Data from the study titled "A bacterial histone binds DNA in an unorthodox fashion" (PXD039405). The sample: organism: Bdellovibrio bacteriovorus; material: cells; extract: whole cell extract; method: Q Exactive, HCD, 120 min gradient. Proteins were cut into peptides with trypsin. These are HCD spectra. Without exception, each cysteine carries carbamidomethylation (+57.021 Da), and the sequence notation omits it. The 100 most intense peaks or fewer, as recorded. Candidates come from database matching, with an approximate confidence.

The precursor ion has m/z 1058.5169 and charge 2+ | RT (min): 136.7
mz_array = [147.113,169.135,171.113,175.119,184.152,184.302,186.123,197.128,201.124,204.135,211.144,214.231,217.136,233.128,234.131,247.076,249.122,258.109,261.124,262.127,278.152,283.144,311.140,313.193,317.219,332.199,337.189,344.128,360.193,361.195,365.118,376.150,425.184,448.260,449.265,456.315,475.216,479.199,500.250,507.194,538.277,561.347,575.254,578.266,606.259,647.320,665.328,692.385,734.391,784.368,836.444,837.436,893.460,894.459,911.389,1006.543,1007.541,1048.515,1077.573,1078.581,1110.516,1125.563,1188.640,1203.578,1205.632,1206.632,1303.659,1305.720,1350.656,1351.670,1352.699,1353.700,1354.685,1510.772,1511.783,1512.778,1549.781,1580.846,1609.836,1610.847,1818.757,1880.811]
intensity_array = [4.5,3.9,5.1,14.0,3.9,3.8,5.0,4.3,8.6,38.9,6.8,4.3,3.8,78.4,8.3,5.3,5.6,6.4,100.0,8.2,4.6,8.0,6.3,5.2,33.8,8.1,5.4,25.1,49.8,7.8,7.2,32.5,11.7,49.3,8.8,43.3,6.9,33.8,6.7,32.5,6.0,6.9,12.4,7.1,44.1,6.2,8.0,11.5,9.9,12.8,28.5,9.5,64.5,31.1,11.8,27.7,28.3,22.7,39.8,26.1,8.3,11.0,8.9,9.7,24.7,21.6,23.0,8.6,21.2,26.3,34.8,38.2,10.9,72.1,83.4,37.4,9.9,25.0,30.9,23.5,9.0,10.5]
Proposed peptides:
* MDPYVGTFQALGGSMIMLGK 99%
Modified residues: none | Chemical formula: C94H150N22O27S3 | Monoisotopic mass: 2115.0203 Da | Error: -0.5 ppm | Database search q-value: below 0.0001 | Protein: Fumarate hydratase class I (B9G79_08370, A0A1Z3N817)
Ions assigned: 147.113: y1; 186.123: y2-H2O; 204.135: y2; 247.076: b2; 317.219: y3; 344.128: b3; 360.193: int. PYV; 361.195: int. PYV isotope; 376.150: int. DPY; 448.260: y4; 449.265: y4 isotope; 475.216: int. DPYV; 479.199: a4; 507.194: b4; 561.347: y5; 578.266: a5; 606.259: b5; 665.328: int. PYVGTF; 692.385: y6; 836.444: y8; 893.460: y9; 894.459: y9 isotope; 911.389: b8; 1006.543: y10; 1007.541: y10 isotope; 1077.573: y11; 1078.581: y11 isotope; 1110.516: b10; 1205.632: y12; 1206.632: y12 isotope; 1352.699: y13; 1353.700: y13 isotope; 1510.772: y15; 1511.783: y15 isotope; 1512.778: y15 2nd isotope; 1609.836: y16; 1610.847: y16 isotope